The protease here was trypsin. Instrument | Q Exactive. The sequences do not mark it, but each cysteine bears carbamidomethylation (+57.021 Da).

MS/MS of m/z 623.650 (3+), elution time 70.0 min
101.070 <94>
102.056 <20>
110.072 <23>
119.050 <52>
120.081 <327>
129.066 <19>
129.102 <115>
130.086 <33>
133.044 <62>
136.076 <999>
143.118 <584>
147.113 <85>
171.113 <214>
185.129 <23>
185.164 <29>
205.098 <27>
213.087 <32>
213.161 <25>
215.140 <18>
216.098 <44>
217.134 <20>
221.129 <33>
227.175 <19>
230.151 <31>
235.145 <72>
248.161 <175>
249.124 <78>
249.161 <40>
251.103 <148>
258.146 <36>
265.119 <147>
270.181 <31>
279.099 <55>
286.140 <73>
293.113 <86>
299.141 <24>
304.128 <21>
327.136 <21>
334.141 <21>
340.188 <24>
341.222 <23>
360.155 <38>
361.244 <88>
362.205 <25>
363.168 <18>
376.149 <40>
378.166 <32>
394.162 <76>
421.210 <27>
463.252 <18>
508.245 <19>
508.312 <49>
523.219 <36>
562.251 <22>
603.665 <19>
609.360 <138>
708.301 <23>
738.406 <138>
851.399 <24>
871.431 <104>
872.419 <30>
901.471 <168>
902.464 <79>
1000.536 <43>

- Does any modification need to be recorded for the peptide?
  None to report.

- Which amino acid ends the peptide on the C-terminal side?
  Lysine, written K.

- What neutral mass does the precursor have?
  1867.928 Da [(m/z − 1.00728) × 3].

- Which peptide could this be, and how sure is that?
  GLDYYTGVVYETFLTK
Confidence in the match: 99%

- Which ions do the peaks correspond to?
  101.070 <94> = ?
102.056 <20> = Imm-E
110.072 <23> = ?
119.050 <52> = ?
120.081 <327> = Imm-F
129.066 <19> = ?
129.102 <115> = y1-H2O+
130.086 <33> = y1-NH3+
133.044 <62> = ?
136.076 <999> = Imm-Y
143.118 <584> = a2+
147.113 <85> = y1+
171.113 <214> = b2+
185.129 <23> = ?
185.164 <29> = ?
205.098 <27> = ?
213.087 <32> = ?
213.161 <25> = ?
215.140 <18> = int. LT
216.098 <44> = ?
217.134 <20> = ?
221.129 <33> = int. TF-CO
227.175 <19> = ?
230.151 <31> = y2-H2O+
235.145 <72> = ?
248.161 <175> = y2+
249.124 <78> = int. TF
249.161 <40> = ?
251.103 <148> = int. DY-CO
258.146 <36> = a3+
265.119 <147> = int. YT
270.181 <31> = ?
279.099 <55> = int. DY
286.140 <73> = b3+
293.113 <86> = int. YE
299.141 <24> = int. YY-CO
304.128 <21> = ?
327.136 <21> = int. YY
334.141 <21> = ?
340.188 <24> = ?
341.222 <23> = ?
360.155 <38> = int. ETF-H2O
361.244 <88> = y3+
362.205 <25> = int. VVY
363.168 <18> = ?
376.149 <40> = int. YET-H2O
378.166 <32> = int. ETF
394.162 <76> = int. YET
421.210 <27> = int. YTGV
463.252 <18> = ?
508.245 <19> = ?
508.312 <49> = y4+
523.219 <36> = ?
562.251 <22> = ?
603.665 <19> = ?
609.360 <138> = y5+
708.301 <23> = ?
738.406 <138> = y6+
851.399 <24> = b8-H2O+
871.431 <104> = ?
872.419 <30> = ?
901.471 <168> = y7+
902.464 <79> = ?
1000.536 <43> = y8+